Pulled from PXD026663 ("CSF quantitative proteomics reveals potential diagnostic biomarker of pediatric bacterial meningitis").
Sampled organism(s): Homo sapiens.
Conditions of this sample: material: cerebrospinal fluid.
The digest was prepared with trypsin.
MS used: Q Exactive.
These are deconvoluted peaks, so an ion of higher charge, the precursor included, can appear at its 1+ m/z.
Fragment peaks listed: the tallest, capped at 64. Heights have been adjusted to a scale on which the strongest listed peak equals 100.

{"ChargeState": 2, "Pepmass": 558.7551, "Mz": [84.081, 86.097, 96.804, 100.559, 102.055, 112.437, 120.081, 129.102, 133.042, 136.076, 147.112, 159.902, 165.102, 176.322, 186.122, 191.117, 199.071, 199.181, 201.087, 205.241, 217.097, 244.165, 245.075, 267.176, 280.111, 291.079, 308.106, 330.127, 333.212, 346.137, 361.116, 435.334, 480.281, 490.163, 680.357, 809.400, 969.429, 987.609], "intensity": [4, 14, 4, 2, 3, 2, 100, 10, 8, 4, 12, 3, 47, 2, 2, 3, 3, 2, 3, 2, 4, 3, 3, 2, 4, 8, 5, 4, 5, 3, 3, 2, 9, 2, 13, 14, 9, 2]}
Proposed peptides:
* FC[Carbamidomethyl]EAEFSVK (near certain, 99%)
Mods: carbamidomethylation on C2; Theoretical neutral mass: 1115.4957 Da; Matched intensity: 63%; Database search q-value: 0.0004; Protein: Extracellular matrix protein 1 (ECM1, Q16610); Neutral mass: 1115.496 Da
Ion assignments: 84.081: imm. K-NH3, 102.055: imm. E, 120.081: imm. F, 129.102: y1-H2O, 133.042: imm. C(cam), 147.112: y1, 201.087: EA internal, 280.111: a2, 308.106: b2, 330.127: EAE internal, 333.212: y3, 361.116: C[Carbamidomethyl]EA internal, 480.281: y4, 680.357: y6, 809.400: y7, 969.429: y8